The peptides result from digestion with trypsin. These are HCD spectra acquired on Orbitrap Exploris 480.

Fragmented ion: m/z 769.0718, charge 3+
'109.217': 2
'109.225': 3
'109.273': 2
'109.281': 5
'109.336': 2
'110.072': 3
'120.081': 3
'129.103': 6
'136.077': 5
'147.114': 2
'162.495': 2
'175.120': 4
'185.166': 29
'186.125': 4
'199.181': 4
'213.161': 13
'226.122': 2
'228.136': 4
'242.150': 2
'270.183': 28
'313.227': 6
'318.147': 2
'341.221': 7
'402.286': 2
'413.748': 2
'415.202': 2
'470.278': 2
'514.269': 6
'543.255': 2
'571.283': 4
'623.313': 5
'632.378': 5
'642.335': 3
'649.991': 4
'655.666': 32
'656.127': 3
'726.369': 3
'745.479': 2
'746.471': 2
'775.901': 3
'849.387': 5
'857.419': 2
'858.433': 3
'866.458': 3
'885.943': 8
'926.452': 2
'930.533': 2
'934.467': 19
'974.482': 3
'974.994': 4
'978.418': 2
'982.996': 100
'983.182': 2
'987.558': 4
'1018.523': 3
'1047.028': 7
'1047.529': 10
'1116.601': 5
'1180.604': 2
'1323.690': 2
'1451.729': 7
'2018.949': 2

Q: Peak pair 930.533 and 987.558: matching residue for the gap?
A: A residue mass of 57.021, that of glycine (G), matches the observed gap of 57.025.

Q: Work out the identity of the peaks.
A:
mz,ion
175.12,y1
402.29,y3
632.38,y5
930.53,y8
987.56,y9
1116.60,y10
1451.73,y13
726.37,y13^2
775.90,y14^2
857.42,y15^2
885.94,y16^2
934.47,y17^2
983.00,y18^2
1018.52,y19^2
1047.03,y20^2
213.16,b2
270.18,b3
341.22,b4
974.48,y18-17^2
185.17,a2
313.23,a4
226.12,int(GAP)
228.14,int(VGA)
242.15,int(QL)
318.15,int(PGY)
415.20,int(PPGY)
514.27,int(PPGYV)
136.08,Y immonium
1047.53,y20^2 M+1

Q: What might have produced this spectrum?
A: {"LVGAPPGYVGYDEGGQLTEKVR": "99%"}

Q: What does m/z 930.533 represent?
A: At m/z 930.533 the ion is y8, which denotes the last 8 residues (GQLTEKVR), charge 1+.

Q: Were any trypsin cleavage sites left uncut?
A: 1 missed, following K20.